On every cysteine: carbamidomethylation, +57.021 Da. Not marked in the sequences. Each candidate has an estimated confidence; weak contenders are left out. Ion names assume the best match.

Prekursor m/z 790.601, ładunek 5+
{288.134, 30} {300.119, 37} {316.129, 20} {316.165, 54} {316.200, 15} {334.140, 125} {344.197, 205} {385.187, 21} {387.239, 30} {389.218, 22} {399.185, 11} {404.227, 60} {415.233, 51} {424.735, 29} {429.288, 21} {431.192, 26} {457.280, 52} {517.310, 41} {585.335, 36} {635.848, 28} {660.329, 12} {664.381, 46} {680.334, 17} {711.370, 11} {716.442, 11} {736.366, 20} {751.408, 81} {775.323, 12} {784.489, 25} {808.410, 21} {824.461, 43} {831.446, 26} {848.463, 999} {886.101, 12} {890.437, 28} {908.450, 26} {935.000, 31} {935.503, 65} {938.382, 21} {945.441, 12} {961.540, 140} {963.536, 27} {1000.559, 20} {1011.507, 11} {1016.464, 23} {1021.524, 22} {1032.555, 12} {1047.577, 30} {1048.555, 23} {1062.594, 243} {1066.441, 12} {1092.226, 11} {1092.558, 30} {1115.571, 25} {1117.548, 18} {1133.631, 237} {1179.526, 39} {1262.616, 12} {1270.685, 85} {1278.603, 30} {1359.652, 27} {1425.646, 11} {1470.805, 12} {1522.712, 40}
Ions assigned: 404.227 (y3); 517.310 (y4); 664.381 (y5); 751.408 (y6); 848.463 (y7); 424.735 (y7(2+)); 961.540 (y8); 1062.594 (y9); 1133.631 (y10); 1270.685 (y11); 635.848 (y11(2+)); 1470.805 (y13); 935.000 (y17(2+)); 1047.577 (y19(2+)); 334.140 (b3); 431.192 (b4); 316.129 (b3-H2O); 300.119 (internal PSD); 316.165 (internal APF); 344.197 (internal PFV); 389.218 (internal YPK); 399.185 (internal PSDV); 415.233 (internal APFV); 457.280 (internal PFVL); 585.335 (internal PFVLQ); 935.503 (y17(2+) M+1)
Suggested sequence: FDAPFVLQSFCHTAAYPKPSDVSLHATLPSFITQR [fairly high]
Modified residues: only the fixed ones
Matched intensity: 77%
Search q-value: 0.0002
Observed mass: 3947.969 Da
Order not fixed by the main ion series: F1-A3, F5-Y16, P17-K18, P19-V22, S23-L24, T33-R35

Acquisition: Recorded for this sample: organism: Helicobacter pylori. Cleavage enzyme: trypsin.